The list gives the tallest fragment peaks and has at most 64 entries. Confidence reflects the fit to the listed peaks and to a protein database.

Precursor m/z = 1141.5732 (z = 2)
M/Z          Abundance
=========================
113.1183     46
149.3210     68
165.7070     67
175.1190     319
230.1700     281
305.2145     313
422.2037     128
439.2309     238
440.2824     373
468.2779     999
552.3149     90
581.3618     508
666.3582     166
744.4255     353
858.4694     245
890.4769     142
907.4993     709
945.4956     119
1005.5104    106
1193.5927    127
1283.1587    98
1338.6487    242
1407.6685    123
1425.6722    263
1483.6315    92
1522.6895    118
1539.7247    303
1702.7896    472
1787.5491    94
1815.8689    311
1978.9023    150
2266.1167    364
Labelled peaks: y1 (175.1190), y3 (439.2309), y4 (552.3149), y5 (666.3582), y7 (907.4993), y10 (1193.5927), b1 (468.2779), b2 (581.3618), b3 (744.4255), b4 (858.4694), b5 (945.4956), y3-NH3 (422.2037), y7-NH3 (890.4769), a1 (440.2824), whole tag (305.2145)
Putative peptide: (+304.21)-YLYNSGSGNDQLNIYTR (99%)
Modified residues: a TMTpro tag on the N-terminus
Formula: C94[13C]7H153N25[15N]2O33
Calculated mass: 2281.1300 Da
Mass error: +0.8 ppm
Share of listed intensity explained: 60%
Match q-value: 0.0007
Taxon: Mus musculus
Specificity: one end was not made by the enzyme
Order not shown by the fragments: G6-S7, G8-D10, Q11-L12, Y15-T16

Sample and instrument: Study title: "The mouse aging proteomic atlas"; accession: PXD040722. Source organism: Mus musculus. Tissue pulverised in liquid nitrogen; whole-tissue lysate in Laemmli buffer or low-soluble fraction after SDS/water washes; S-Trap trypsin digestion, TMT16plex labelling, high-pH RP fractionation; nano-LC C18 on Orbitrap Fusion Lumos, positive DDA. Conditions of this sample: strain: C57BL/6J; genotype: wild type; mixed in run: ages 6, 15, 24 and 30 months. Proteins were cut into peptides with trypsin. Acquisition was done on Orbitrap Fusion Lumos.